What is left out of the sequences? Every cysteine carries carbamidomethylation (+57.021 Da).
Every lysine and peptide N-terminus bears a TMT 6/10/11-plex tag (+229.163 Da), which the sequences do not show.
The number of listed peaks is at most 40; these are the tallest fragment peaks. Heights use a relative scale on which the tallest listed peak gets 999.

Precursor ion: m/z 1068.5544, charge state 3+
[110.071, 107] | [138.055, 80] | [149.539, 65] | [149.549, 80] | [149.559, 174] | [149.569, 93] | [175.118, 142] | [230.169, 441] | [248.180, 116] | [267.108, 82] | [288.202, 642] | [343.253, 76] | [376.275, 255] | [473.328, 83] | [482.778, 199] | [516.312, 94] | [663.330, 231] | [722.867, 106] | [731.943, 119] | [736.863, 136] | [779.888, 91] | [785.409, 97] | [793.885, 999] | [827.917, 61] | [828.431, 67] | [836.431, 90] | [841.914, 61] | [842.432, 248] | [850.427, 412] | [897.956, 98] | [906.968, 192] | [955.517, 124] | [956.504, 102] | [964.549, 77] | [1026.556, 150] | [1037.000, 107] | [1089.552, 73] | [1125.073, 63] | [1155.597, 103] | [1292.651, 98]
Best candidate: DKFDSCNFNLIVHEAIGPGDLDLR
Est. probability: 99%
Modifications: only the fixed ones
Chemical formula: C136[13C]8H225N35[15N]2O43S
Precursor error: -2.3 ppm
Intensity explained: 75%
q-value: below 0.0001
Precursor neutral mass: 3202.641 Da
Labelled peaks:
[110.071, 107] [immonium H] | [138.055, 80] [?] | [149.539, 65] [?] | [149.549, 80] [?] | [149.559, 174] [?] | [149.569, 93] [?] | [175.118, 142] [y1] | [230.169, 441] [tag ion] | [248.180, 116] [?] | [267.108, 82] [int. HE] | [288.202, 642] [y2] | [343.253, 76] [?] | [376.275, 255] [?] | [473.328, 83] [?] | [482.778, 199] [b4 2+] | [516.312, 94] [y4] | [663.330, 231] [b7 2+] | [722.867, 106] [?] | [731.943, 119] [?] | [736.863, 136] [b8 2+] | [779.888, 91] [?] | [785.409, 97] [y7] | [793.885, 999] [b9 2+] | [827.917, 61] [?] | [828.431, 67] [?] | [836.431, 90] [?] | [841.914, 61] [b10-NH3 2+] | [842.432, 248] [y8] | [850.427, 412] [b10 2+] | [897.956, 98] [b11-H2O 2+] | [906.968, 192] [b11 2+] | [955.517, 124] [y9] | [956.504, 102] [b12 2+] | [964.549, 77] [b4] | [1026.556, 150] [y10] | [1037.000, 107] [?] | [1089.552, 73] [b14 2+] | [1125.073, 63] [b15 2+] | [1155.597, 103] [y11] | [1292.651, 98] [y12]

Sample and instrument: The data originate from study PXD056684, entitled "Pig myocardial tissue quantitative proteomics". Sample: Sus scrofa domesticus. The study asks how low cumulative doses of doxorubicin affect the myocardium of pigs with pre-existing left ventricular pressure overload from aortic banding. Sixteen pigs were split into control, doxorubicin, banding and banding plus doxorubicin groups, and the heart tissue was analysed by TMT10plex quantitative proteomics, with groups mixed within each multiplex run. Conditions of this sample: strain: Large White; material: myocardial tissue. Enzyme: trypsin. Instrument and fragmentation method: Orbitrap Fusion, HCD.